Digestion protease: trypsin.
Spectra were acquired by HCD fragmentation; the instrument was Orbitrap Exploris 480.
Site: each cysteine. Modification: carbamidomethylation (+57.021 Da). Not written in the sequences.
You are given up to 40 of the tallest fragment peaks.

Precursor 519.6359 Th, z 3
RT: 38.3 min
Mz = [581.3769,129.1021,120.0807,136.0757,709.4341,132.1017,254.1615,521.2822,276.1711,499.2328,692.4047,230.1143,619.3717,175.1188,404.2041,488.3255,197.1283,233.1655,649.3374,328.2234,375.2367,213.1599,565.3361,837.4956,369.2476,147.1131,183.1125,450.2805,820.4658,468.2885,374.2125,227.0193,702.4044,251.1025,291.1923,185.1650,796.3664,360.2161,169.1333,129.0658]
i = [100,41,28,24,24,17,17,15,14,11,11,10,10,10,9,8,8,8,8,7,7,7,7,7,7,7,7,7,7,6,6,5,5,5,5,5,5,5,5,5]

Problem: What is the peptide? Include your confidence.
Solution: FKVLMTQQPRPVL (prob. 99%)

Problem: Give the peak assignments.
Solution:
132.1017,y1
328.2234,y3
581.3769,y5
291.1923,y5^2
709.4341,y6
837.4956,y7
276.1711,b2
375.2367,b3
488.3255,b4
213.1599,y2-H2O
692.4047,y6-NH3
820.4658,y7-NH3
702.4044,b6-H2O
169.1333,internal-PV-CO
197.1283,internal-PV
230.1143,internal-TQ
254.1615,internal-PR
450.2805,internal-PRPV
120.0807,immonium F

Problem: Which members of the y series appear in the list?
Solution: y1, y3, y5, y6 and y7.